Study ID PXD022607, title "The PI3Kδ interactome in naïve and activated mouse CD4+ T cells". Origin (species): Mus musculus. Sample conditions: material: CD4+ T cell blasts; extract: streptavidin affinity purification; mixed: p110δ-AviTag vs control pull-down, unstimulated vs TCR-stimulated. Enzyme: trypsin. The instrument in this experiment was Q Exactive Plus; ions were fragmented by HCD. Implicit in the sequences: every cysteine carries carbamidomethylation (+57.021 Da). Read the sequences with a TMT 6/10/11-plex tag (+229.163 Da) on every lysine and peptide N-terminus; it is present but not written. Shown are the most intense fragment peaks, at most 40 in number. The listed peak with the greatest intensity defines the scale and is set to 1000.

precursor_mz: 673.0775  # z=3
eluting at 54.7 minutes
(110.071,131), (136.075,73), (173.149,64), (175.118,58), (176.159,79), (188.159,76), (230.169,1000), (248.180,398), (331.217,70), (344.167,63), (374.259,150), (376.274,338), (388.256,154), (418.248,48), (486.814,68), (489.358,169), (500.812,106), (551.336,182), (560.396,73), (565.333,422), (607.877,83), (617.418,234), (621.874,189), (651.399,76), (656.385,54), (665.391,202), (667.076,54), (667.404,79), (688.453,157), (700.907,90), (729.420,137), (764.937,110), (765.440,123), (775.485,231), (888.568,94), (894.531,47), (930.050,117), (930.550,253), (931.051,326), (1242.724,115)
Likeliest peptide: TSKPQELSAGALK, secure
Theoretical neutral mass: 2016.2188 Da; Precursor error: -4.0 ppm; Backbone bonds with an ion: 11 of 12; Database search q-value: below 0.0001; Measured neutral mass: 2016.211 Da
Annotation:
(110.071,131) = ?, (136.075,73) = ?, (173.149,64) = ?, (175.118,58) = ?, (176.159,79) = ?, (188.159,76) = ?, (230.169,1000) = cleaved tag, (248.180,398) = ?, (331.217,70) = b1, (344.167,63) = ?, (374.259,150) = ?, (376.274,338) = y1, (388.256,154) = b3²⁺, (418.248,48) = b2, (486.814,68) = ?, (489.358,169) = y2, (500.812,106) = b5²⁺, (551.336,182) = ?, (560.396,73) = y3, (565.333,422) = b6²⁺, (607.877,83) = ?, (617.418,234) = y4, (621.874,189) = b7²⁺, (651.399,76) = ?, (656.385,54) = b8-H2O²⁺, (665.391,202) = b8²⁺, (667.076,54) = p-H2O³⁺, (667.404,79) = p-NH3³⁺, (688.453,157) = y5, (700.907,90) = b9²⁺, (729.420,137) = b10²⁺, (764.937,110) = b11²⁺, (765.440,123) = b11²⁺ M+1, (775.485,231) = y6, (888.568,94) = y7, (894.531,47) = ?, (930.050,117) = ?, (930.550,253) = ?, (931.051,326) = ?, (1242.724,115) = ?